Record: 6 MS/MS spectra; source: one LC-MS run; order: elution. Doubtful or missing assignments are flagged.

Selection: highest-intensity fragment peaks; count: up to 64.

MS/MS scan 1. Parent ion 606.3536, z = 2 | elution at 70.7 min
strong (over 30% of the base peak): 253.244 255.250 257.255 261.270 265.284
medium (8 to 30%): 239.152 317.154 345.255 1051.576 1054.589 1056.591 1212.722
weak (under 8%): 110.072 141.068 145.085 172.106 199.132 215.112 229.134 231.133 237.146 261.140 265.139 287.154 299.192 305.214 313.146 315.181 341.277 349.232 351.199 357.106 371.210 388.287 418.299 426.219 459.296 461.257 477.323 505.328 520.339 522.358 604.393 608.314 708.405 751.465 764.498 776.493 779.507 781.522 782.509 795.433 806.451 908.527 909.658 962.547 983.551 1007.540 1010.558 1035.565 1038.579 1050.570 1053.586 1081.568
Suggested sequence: (+304.21)-TVVFTQGR (confidence 90%)
Precursor mass error: -5.6 ppm
Residues whose order the peaks leave open: T5-R8
Peaks accounted for:
- 215.112: y2-NH3
- 305.214: intact tag
- 505.328: b2
- 604.393: b3
- 608.314: y5
- 751.465: b4
- 806.451: y7

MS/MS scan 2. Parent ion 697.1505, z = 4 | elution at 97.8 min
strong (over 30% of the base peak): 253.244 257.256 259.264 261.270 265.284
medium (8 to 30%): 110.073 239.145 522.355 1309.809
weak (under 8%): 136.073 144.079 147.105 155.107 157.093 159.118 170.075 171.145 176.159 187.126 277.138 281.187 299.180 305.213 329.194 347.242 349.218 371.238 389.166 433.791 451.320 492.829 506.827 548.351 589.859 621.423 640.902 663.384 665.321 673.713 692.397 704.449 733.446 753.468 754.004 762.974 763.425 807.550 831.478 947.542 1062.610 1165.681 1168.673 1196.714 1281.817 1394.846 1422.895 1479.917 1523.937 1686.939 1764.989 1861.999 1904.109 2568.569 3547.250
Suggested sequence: (+304.21)-AGK(+304.21)FPSLLTHNENM(+15.99)VAK(+304.21) (confidence 90%)
Precursor mass error: -1.8 ppm
Residues whose order the peaks leave open: A1-F4, P5-S6, H10-M14
Peaks accounted for:
- 110.073: H immonium
- 305.213: intact tag
- 451.320: y1
- 506.827: b4^2
- 522.355: y2
- 589.859: b6-H2O^2
- 621.423: y3
- 753.468: b9-H2O^2
- 947.542: y6-CH4SO
- 1196.714: b6
- 1281.817: a7
- 1309.809: b7
- 1422.895: b8
- 1523.937: b9

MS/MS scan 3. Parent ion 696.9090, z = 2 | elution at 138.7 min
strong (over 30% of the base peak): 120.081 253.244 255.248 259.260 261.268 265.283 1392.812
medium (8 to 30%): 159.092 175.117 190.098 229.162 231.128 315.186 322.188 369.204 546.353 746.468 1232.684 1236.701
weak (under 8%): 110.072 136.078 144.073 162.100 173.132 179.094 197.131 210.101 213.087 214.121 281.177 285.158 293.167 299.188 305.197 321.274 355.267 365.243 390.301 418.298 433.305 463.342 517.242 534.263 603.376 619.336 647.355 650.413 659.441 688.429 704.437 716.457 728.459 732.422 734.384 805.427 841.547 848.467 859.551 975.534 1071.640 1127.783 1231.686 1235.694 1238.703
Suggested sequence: (+304.21)-LQLSLPDFR (confidence 99%)
Precursor mass error: -4.5 ppm
Residues whose order the peaks leave open: P6-D7
Peaks accounted for:
- 120.081: F immonium
- 175.117: y1
- 322.188: y2
- 390.301: a1
- 418.298: b1
- 517.242: y4-NH3
- 534.263: y4
- 546.353: b2
- 647.355: y5
- 659.441: b3
- 728.459: b4-H2O
- 734.384: y6
- 746.468: b4
- 841.547: b5-H2O
- 859.551: b5
- 975.534: y8
- 1071.640: b7
- 1392.812: precursor

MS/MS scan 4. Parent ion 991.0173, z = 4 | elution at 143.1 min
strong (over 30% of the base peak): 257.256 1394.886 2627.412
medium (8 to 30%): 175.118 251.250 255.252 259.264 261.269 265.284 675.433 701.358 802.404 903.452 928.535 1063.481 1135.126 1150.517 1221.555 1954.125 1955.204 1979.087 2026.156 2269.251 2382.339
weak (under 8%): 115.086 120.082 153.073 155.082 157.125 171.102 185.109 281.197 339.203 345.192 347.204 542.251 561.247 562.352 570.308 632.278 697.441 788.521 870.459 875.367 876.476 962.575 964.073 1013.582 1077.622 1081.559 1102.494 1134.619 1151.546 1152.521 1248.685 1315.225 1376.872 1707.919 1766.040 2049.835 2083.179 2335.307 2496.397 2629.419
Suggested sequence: (+304.21)-SAVLISSK(+304.21)PGC(+57.02)FVAGADINMLASC(+57.02)TTPQEATR (confidence 99%)
Precursor mass error: -0.1 ppm
From protein: Trifunctional enzyme subunit alpha, mitochondrial (Hadha, G3GXQ3)
Taxon: Cricetulus griseus
Residues whose order the peaks leave open: S1-V3, P9-F12, V13-A14, P27-E29, A30-T31
Peaks accounted for:
- 120.082: F immonium
- 155.082: internal PG
- 175.118: y1
- 347.204: y3
- 561.247: internal PGC(+57.02)FV
- 562.352: b3
- 675.433: b4
- 701.358: y6
- 788.521: b5
- 802.404: y7
- 903.452: y8
- 928.535: b12^2
- 962.575: b7
- 1013.582: b14^2
- 1063.481: y9
- 1077.622: b16^2
- 1135.126: b17^2
- 1150.517: y10
- 1221.555: y11
- 1248.685: b19^2
- 1376.872: b8-H2O
- 1394.886: b8
- 2026.156: b14
- 2083.179: b15
- 2269.251: b17
- 2382.339: b18
- 2496.397: b19
- 2627.412: b20

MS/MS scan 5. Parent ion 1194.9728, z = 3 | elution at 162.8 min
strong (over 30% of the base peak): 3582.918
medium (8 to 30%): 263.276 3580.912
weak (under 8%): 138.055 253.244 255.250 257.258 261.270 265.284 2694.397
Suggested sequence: (+304.21)-GGTNAEMAPQIDYTMMVFK(+304.21)PIVEK(+304.21) (confidence 60%)
Peaks accounted for:
- 2694.397: b19
- 3582.918: precursor

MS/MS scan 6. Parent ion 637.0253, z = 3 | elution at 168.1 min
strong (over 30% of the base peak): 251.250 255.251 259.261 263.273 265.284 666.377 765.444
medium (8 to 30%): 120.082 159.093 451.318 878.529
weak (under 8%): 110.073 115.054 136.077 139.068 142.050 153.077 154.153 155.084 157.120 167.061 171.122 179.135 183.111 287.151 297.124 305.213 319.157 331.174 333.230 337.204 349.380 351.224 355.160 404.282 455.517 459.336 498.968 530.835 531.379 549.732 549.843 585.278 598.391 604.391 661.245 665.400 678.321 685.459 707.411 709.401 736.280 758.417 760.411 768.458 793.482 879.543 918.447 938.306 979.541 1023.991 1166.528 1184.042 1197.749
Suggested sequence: (+304.21)-VFDVIIC(+57.02)C(+57.02)FK(+304.21) (confidence 99%)
Precursor mass error: +2.2 ppm
Residues whose order the peaks leave open: F2-D3
Peaks accounted for:
- 120.082: F immonium
- 305.213: intact tag
- 404.282: b1
- 451.318: y1
- 598.391: y2
- 666.377: b3
- 758.417: y3
- 765.444: b4
- 878.529: b5
- 918.447: y4

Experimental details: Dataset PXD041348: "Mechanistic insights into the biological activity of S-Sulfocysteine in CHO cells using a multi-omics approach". The sample comes from Cricetulus griseus. Recorded for this sample: run type: fraction series; strain: CHO-K1 GS; material: cells; extract: tryptic peptides, high pH reversed-phase fraction; fraction: fraction 4. The enzyme used for digestion was trypsin. Recorded on timsTOF Pro.